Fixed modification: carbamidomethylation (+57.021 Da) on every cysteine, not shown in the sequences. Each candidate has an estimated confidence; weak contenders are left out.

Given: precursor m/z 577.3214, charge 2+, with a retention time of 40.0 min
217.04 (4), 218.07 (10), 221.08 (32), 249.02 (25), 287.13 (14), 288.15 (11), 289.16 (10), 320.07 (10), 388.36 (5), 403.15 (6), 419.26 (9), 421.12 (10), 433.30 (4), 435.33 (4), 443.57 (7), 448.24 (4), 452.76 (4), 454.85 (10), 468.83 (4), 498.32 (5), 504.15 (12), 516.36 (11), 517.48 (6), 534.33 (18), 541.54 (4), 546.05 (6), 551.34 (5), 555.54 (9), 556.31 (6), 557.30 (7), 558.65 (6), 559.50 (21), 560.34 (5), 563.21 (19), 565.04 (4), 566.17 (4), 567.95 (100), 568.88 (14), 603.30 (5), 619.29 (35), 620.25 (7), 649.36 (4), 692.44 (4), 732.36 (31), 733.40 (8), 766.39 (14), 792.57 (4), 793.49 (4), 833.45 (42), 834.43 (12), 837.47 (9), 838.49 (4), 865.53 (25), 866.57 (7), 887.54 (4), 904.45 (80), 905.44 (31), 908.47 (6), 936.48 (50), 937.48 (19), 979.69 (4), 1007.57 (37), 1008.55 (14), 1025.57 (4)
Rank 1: FGREIYVAAK (99%)
Modifications: none | Elemental formula: C54H84N14O14 | Explained intensity: 37% | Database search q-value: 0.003 | Source protein: Probable transcriptional regulatory protein YeeI (yeeI, O31509) | Residues: 26-35 | Precursor neutral mass: 1152.628 Da | Order not shown by the fragments: F1-R3, E4-I5
Annotated peaks: {"y2": 218.07, "y4": 388.36, "y5": 551.34, "y7": 793.49, "b5": 603.30, "b6": 766.39, "b7": 865.53, "b8": 936.48, "b9": 1007.57, "y5-NH3": 534.33, "a7": 837.47, "a8": 908.47, "y9(2+) or b9(2+)": 504.15, "parent-H2O(2+)": 567.95, "b7 M+1": 866.57, "b8 M+1": 937.48, "b9 M+1": 1008.55}

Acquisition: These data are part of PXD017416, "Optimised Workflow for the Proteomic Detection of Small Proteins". The biological material was derived from Bacillus subtilis subsp. subtilis str. 168. Recorded for this sample: strain: 168 trp+; material: cells; extract: Lys-C digest; method: LTQ Orbitrap Elite, CID. Tandem mass spectra were obtained by CID. MS2 resolution: low (0.5 m/z tolerance).